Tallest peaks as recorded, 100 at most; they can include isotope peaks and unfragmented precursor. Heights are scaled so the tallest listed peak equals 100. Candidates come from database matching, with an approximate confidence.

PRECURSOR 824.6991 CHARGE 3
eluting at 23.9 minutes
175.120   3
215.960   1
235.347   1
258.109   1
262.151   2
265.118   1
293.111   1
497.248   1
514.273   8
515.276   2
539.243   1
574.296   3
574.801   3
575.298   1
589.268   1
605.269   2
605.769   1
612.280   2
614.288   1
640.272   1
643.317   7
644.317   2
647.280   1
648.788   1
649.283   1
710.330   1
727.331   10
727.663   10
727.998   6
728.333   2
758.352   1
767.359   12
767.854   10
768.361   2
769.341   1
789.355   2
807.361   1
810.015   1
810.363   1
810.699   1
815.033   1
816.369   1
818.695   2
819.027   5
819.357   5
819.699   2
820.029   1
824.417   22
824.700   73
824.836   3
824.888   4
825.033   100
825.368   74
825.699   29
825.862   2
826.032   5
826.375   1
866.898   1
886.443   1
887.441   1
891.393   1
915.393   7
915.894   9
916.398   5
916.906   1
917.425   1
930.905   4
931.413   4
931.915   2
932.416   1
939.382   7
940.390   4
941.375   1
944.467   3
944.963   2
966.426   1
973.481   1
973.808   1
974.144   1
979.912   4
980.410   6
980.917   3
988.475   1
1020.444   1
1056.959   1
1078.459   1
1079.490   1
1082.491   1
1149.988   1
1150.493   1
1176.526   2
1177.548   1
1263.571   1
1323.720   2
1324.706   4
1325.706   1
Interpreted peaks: 175.120 [y1 +R], 514.273 [y5], 643.317 [y6 +E], 758.352 [y7 +D], 1079.490 [y10 +YGT], 1176.526 [y11 +P], 1263.571 [y12 +S], 710.330 [y13(2+) +R], 767.359 [y15(2+) +GG], 930.905 [y18(2+) +PDD], 727.331 [y20(3+) +YR], 293.111 [b2 +YE], 612.280 [b4 +YR], 939.382 [b7 +PDD], 605.269 [b10(2+) +GGR], 648.788 [b11(2+) +S], 807.361 [b14(2+) +PYG], 915.393 [b16(2+) +TD], 979.912 [b17(2+) +E], 1056.959 [b19(2+) +PG], 497.248 [y5-NH3], 816.369 [y16-NH3(2+)], 640.272 [b11-NH3(2+)], 265.118 [a2], 818.695 [p-H2O(3+)], 819.027 [p-NH3(3+)], 824.700 [p(3+)], 515.276 [y5+i], 605.769 [b10(2+)+i], 644.317 [y6+i], 727.663 [y20(3+)+i], 727.998 [y20(3+)+2i], 728.333 [y20(3+)+3i], 767.854 [y15(2+)+i], 768.361 [y15(2+)+2i], 819.357 [p-NH3(3+)+i], 825.033 [p(3+)+i], 825.368 [p(3+)+2i], 825.699 [p(3+)+3i], 915.894 [b16(2+)+i], 916.398 [b16(2+)+2i], 916.906 [b16(2+)+3i], 931.413 [y18(2+)+i], 931.915 [y18(2+)+2i], 932.416 [y18(2+)+3i], 940.390 [b7+i], 980.410 [b17(2+)+i], 980.917 [b17(2+)+2i]
Call: YEYRPDDGGRSPYGTDEPGGQR
Confidence: 0.99
Calculated mass: 2471.0738 Da
Precursor error: +0.7 ppm
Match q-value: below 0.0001
Protein match: FHA domain-containing protein (FRAAL6520, Q0RBP1)
Position in protein: 27-48
Taxon: Frankia alni
Measured neutral mass: 2471.075 Da
Residues the ladder does not order: Y1-E2, Y3-R4, P5-D7, Y13-G14, P18-G19, G20-Q21

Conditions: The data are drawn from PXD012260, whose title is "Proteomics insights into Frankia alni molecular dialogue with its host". Biological source: Frankia alni ACN14a. Sample conditions: strain: ACN14a. The digest was prepared with trypsin. Analysis was carried out on Q Exactive.